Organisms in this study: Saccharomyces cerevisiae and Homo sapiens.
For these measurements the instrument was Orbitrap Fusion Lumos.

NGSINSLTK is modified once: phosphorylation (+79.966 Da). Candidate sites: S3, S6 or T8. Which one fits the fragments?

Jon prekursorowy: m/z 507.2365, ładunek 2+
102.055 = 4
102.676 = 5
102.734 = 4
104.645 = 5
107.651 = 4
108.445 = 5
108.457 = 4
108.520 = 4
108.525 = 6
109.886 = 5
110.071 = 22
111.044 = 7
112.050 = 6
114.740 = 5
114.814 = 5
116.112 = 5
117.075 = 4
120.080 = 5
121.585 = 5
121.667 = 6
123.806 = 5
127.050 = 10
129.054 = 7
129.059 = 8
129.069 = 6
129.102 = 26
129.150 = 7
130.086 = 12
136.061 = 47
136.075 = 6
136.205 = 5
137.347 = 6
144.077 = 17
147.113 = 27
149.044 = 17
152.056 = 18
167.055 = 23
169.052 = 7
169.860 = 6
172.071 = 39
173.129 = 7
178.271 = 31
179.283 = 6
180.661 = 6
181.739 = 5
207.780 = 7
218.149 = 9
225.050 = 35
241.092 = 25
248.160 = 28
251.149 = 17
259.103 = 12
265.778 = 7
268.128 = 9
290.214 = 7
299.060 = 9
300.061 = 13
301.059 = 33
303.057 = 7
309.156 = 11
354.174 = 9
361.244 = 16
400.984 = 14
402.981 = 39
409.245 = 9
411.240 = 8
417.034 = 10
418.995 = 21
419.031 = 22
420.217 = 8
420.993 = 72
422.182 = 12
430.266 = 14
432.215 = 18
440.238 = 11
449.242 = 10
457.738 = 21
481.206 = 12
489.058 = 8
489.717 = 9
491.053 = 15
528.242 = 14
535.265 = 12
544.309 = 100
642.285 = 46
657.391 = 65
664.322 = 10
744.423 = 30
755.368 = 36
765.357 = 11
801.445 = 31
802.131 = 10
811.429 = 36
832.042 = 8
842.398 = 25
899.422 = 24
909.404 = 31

The site that agrees with y2+ at 248.160 and y3+ at 361.244 is S6 and not T8. The assignment to S6 agrees with y4+ at 528.242, y5+ at 642.285 and y6+ at 755.368, while the assignment to S3 does not. It sits on S6: NGSINS(ph)LTK.

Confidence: 98%
Ions assigned: y1+ 147.11; y2+ 248.16; y3+ 361.24; y4+ 528.24; y5+ 642.29; y6+ 755.37; y7+ 842.40; y8+ 899.42; b2+ 172.07; b3+ 259.10; y1-H2O+ 129.10; y1-NH3+ 130.09; y4-H3PO4+ 430.27; y5-H3PO4+ 544.31; y6-H3PO4+ 657.39; y7-H3PO4+ 744.42; y8-H3PO4+ 801.45; b3-H2O+ 241.09; b4-H2O+ 354.17; a2+ 144.08